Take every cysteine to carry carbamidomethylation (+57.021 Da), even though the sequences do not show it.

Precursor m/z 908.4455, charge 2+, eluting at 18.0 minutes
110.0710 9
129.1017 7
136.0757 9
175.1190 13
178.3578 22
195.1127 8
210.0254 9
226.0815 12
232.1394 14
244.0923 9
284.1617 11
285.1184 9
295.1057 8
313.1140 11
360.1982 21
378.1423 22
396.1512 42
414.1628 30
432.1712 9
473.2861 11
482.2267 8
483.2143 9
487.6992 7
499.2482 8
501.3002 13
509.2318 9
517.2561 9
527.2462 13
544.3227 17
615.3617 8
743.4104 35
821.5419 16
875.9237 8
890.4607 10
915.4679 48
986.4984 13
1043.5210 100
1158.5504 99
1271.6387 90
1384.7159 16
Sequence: ENSTIIDGAGDQAAIQGR - very high, 99%
Modified residues: none; Formula: C73H122N24O30; Calculated monoisotopic mass: 1814.8759 Da; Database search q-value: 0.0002; Species: Vibrio cholerae; Residues whose order the peaks leave open: E1-N2, S3-T4, G10-D11
Peak identities: y1 (175.1190) | y2 (232.1394) | y3 (360.1982) | y4 (473.2861) | y5 (544.3227) | y6 (615.3617) | y7 (743.4104) | y9 (915.4679) | y10 (986.4984) | y11 (1043.5210) | y12 (1158.5504) | y13 (1271.6387) | y14 (1384.7159) | b2 (244.0923) | b4 (432.1712) | b2-H2O (226.0815) | b3-H2O (313.1140) | b4-H2O (414.1628) | b5-H2O (527.2462)

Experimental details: The sample was sourced from Vibrio cholerae O1 biovar El Tor str. N16961. Membrane fractions of Vibrio cholerae wild type, a glpG deletion mutant and an rssP insertion mutant were compared by label-free proteomics. The aim was to find proteins that need the rhomboid proteases GlpG or RssP for membrane localization. Sample conditions: strain: N16961; material: membrane fraction; fraction: gel band 10. The protease used was trypsin. Tandem mass spectra were obtained on Orbitrap Fusion Lumos.